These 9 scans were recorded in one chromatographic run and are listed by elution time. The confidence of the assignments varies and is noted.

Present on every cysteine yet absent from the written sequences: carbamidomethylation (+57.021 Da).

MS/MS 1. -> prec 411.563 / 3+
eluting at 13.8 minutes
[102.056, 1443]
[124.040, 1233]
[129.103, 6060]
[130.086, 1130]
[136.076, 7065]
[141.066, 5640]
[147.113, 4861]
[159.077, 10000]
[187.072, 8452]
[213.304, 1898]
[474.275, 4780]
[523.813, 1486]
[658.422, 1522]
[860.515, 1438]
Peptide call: GEVSGAGRKPFK (highly likely, 90%)
Modified residues: none; Matched intensity: 70%; Neutral mass: 1231.667 Da; Order not fixed by the main ion series: G1-E2, G5-F11
Assignments:
m/z 102.056: imm. E
m/z 129.103: y1-H2O
m/z 130.086: y1-NH3
m/z 147.113: y1
m/z 159.077: a2
m/z 187.072: b2
m/z 474.275: y9++
m/z 523.813: y10++
m/z 860.515: y8

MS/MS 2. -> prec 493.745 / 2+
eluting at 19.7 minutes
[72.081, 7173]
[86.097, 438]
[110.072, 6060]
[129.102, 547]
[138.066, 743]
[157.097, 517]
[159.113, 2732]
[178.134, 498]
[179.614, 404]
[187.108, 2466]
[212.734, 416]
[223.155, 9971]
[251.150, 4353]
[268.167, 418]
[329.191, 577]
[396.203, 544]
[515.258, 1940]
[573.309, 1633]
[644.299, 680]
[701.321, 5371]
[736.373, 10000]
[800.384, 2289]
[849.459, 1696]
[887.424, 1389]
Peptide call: VSVGEGEGPR (highly likely, 90%)
Modified residues: none; Matched intensity: 40%; Neutral mass: 985.475 Da; Order not fixed by the main ion series: G6-E7, G8-R10
Assignments:
m/z 72.081: imm. V
m/z 159.113: a2
m/z 187.108: b2
m/z 268.167: b3-H2O
m/z 329.191: y3
m/z 515.258: y5
m/z 644.299: y6
m/z 701.321: y7
m/z 800.384: y8
m/z 887.424: y9

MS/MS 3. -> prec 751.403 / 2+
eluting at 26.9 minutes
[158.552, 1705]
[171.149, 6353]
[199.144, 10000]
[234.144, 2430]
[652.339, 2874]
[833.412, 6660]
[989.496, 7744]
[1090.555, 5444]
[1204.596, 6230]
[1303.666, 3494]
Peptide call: VVVNTGVGEAARDSK (highly likely, 90%)
Modified residues: none; Matched intensity: 97%; Neutral mass: 1500.791 Da; Order not fixed by the main ion series: G6-V7, G8-D13, S14-K15
Assignments:
m/z 171.149: a2
m/z 199.144: b2
m/z 234.144: y2
m/z 652.339: y13++
m/z 833.412: y8
m/z 989.496: y10
m/z 1090.555: y11
m/z 1204.596: y12
m/z 1303.666: y13

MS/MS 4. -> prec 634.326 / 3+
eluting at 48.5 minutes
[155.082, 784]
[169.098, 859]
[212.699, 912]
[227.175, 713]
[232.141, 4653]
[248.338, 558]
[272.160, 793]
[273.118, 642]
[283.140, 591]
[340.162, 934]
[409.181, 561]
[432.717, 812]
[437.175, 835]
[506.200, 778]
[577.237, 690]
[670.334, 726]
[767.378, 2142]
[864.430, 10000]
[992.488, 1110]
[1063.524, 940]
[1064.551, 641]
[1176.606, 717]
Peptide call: GGGPANSAILAQPPHSVDGR (highly likely, 90%)
Modified residues: none; Matched intensity: 87%; Neutral mass: 1899.956 Da; Order not fixed by the main ion series: G1-A5, N6-I9, H15-D18, G19-R20
Assignments:
m/z 155.082: int(GP)
m/z 169.098: int(PA)
m/z 227.175: int(IL)
m/z 232.141: y2
m/z 272.160: int(SAI)
m/z 273.118: int(ANS)
m/z 283.140: int(PAN)
m/z 340.162: b5
m/z 432.717: y8++
m/z 437.175: b6-NH3
m/z 670.334: y6
m/z 767.378: y7
m/z 864.430: y8
m/z 992.488: y9
m/z 1063.524: y10
m/z 1176.606: y11

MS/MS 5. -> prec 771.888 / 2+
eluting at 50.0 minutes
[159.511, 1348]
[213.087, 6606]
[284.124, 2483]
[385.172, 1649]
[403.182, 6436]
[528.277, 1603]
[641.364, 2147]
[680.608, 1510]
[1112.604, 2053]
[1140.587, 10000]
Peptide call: LREELPATTEPDAT (about even, 60%)
Neutral mass: 1541.761 Da
Assignments:
m/z 213.087: int(PD)
m/z 284.124: int(PDA)
m/z 385.172: y4-H2O
m/z 403.182: y4
m/z 528.277: b4
m/z 641.364: b5
m/z 1140.587: b10

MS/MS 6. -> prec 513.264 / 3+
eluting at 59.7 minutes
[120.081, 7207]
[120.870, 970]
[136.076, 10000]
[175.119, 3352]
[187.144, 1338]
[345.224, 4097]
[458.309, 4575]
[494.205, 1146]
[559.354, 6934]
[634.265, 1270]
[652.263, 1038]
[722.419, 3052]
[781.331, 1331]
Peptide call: QSGHTASFYTLVAR (highly likely, 90%)
Modified residues: none; Matched intensity: 87%; Neutral mass: 1536.770 Da; Order not fixed by the main ion series: Q1-F8, V12-A13
Assignments:
m/z 120.081: imm. F
m/z 136.076: imm. Y
m/z 175.119: y1
m/z 345.224: y3
m/z 458.309: y4
m/z 559.354: y5
m/z 652.263: b7-NH3
m/z 722.419: y6

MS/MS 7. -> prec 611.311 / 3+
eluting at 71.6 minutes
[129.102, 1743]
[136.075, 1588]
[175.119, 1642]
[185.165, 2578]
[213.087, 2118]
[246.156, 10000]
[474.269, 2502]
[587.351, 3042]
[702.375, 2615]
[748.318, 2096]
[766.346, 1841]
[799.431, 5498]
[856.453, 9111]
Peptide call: SKGGDGYTPLGPDLIDAR (highly likely, 90%)
Modified residues: none; Matched intensity: 82%; Neutral mass: 1830.911 Da; Order not fixed by the main ion series: S1-L10, I15-D16
Assignments:
m/z 136.075: imm. Y
m/z 175.119: y1
m/z 213.087: int(PD)
m/z 246.156: y2
m/z 474.269: y4
m/z 587.351: y5
m/z 702.375: y6
m/z 799.431: y7
m/z 856.453: y8

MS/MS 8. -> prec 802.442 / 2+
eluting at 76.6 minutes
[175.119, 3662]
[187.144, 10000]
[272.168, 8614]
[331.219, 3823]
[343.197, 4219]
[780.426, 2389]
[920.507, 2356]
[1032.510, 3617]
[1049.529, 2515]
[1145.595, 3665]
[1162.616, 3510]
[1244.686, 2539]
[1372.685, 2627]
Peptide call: TIGAVLEETVYRPR (highly likely, 90%)
Modified residues: none; Matched intensity: 83%; Neutral mass: 1602.869 Da; Order not fixed by the main ion series: T1-A4, E8-R12
Assignments:
m/z 175.119: y1
m/z 187.144: a2
m/z 272.168: y2
m/z 343.197: b4
m/z 920.507: y7
m/z 1032.510: y8-NH3
m/z 1049.529: y8
m/z 1145.595: y9-NH3
m/z 1162.616: y9
m/z 1244.686: y10-NH3

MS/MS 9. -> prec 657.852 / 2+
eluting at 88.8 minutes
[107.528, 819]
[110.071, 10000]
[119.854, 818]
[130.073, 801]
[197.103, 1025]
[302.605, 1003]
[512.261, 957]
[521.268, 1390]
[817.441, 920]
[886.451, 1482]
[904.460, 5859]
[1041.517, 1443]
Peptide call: DRWFLVSHIAA (highly likely, 90%)
Modified residues: none; Matched intensity: 83%; From protein: DNA starvation/stationary phase protection protein (NMQ05_09340, A0ACD4B1F5); Residues: 151-161; Neutral mass: 1313.689 Da; Order not fixed by the main ion series: D1-V6, I9-A11
Assignments:
m/z 110.071: imm. H
m/z 512.261: b8-H2O++
m/z 521.268: b8++
m/z 817.441: b6
m/z 886.451: b7-H2O
m/z 904.460: b7
m/z 1041.517: b8

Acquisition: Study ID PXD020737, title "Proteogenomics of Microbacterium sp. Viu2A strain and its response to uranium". Sample source (organism): Microbacterium sp. Shotgun proteomics of the bacterium Microbacterium sp. Viu2A exposed to 10 µM uranyl nitrate versus an unexposed control. Cells were sampled 30 min, 4 h and 24 h after exposure, and proteins were identified against a database derived from the strain's complete genome. Experimental condition: strain: Viu2A. Protein digestion was performed with trypsin. The experiment used Q Exactive HF as its mass spectrometer.